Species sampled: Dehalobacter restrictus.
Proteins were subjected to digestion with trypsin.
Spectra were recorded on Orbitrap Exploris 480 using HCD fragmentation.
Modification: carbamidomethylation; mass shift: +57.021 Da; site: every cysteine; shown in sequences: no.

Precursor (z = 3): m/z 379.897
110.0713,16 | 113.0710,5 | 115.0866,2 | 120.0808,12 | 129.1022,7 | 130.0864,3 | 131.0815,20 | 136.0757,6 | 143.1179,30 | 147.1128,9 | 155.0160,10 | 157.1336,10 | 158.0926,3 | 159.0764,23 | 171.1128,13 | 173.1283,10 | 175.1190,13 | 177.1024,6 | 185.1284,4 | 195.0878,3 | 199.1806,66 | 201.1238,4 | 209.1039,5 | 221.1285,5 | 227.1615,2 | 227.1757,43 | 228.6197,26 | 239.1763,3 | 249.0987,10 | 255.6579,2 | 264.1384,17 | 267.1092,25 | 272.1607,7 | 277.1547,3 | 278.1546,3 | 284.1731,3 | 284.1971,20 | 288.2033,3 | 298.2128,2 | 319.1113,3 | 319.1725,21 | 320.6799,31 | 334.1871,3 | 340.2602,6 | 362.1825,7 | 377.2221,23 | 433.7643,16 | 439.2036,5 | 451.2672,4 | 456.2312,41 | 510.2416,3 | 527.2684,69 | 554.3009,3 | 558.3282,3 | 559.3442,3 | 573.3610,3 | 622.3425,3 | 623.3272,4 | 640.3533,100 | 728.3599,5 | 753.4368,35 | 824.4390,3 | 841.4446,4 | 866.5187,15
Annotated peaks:
- y1, 175.1190
- y3, 319.1725
- y4, 456.2312
- y4²⁺, 228.6197
- y5, 527.2684
- y5²⁺, 264.1384
- y6, 640.3533
- y6²⁺, 320.6799
- y7, 753.4368
- y7²⁺, 377.2221
- y8, 866.5187
- y8²⁺, 433.7643
- b2, 159.0764
- b3, 272.1607
- y1-NH3, 158.0926
- y4-NH3, 439.2036
- y5-NH3, 510.2416
- y6-H2O, 622.3425
- y6-NH3, 623.3272
- a2, 131.0815
- internal GI-CO, 143.1179
- internal LA-CO, 157.1336
- internal GI, 171.1128
- internal LA, 185.1284
- internal HG, 195.0878
- internal IL-CO, 199.1806
- internal AH, 209.1039
- internal IL, 227.1757
- internal GIL, 284.1971
- internal ILA, 298.2128
- internal ILI, 340.2602
- Imm-H, 110.0713
Candidate: TGILILAHGSR (99%)
Share of listed intensity explained: 80%
Backbone bonds with an ion: 8 of 10
Organism: Dehalobacter restrictus
Order not shown by the fragments: T1-G2, G9-S10